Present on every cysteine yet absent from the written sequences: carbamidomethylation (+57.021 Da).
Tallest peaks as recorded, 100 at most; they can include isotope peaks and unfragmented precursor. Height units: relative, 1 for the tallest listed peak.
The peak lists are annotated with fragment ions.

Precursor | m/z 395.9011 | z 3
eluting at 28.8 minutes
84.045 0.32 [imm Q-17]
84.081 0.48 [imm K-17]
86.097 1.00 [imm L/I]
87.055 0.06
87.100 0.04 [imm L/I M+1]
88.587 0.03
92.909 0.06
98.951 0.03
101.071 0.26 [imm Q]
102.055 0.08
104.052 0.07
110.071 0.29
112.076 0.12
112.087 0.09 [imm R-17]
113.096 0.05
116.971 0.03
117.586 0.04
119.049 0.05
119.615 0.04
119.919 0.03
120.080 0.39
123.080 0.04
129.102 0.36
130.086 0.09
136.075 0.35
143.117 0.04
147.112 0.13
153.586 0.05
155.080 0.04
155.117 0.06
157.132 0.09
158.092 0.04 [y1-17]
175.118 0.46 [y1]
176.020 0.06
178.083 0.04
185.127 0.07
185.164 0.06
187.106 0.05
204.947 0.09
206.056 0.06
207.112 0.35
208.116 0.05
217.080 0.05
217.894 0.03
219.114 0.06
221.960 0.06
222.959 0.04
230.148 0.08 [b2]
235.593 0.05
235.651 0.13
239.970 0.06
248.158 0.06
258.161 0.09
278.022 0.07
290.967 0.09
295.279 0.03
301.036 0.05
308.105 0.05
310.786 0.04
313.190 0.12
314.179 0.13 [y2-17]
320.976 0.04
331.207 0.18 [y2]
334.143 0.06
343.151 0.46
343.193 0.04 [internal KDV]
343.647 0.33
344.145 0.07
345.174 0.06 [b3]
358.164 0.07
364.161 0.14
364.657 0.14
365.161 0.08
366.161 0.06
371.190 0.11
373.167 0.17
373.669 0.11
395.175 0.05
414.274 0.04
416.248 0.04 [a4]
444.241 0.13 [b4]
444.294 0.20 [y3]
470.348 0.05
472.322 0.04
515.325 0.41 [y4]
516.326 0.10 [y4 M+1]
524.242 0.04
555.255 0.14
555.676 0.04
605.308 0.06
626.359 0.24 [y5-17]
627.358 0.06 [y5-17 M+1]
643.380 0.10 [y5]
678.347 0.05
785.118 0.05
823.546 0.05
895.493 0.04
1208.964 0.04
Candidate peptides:
- TKDVVQALK(+27.99)R (fairly high, 90%)
Mods: formylation on K9
Monoisotopic mass: 1184.6877 Da
Precursor mass error: -5.3 ppm
Explained intensity: 39%
Bonds covered: 8 of 9
Source protein: Putative Regulator protein, AsnC family (NITMOv2_2239, A0A0K2GCH1)
Residues: 16-25
Precursor neutral mass: 1184.681 Da

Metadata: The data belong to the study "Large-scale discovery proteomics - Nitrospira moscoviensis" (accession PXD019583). The biological source of the sample is Nitrospira moscoviensis. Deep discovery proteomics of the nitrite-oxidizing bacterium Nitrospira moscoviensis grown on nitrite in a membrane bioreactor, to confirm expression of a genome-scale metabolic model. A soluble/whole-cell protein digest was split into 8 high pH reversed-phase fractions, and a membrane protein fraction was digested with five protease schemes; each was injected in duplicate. Recorded for this sample: run type: fraction series; strain: M-1; genome: NZ_CP011801.1; material: cells; medium: NOB mineral salts medium with nitrite; setting: membrane bioreactor, steady state; extract: soluble protein fraction, high pH reversed-phase fractionated; fraction: high pH fraction 4. Proteins were subjected to digestion with trypsin. Acquisition was done on Q Exactive.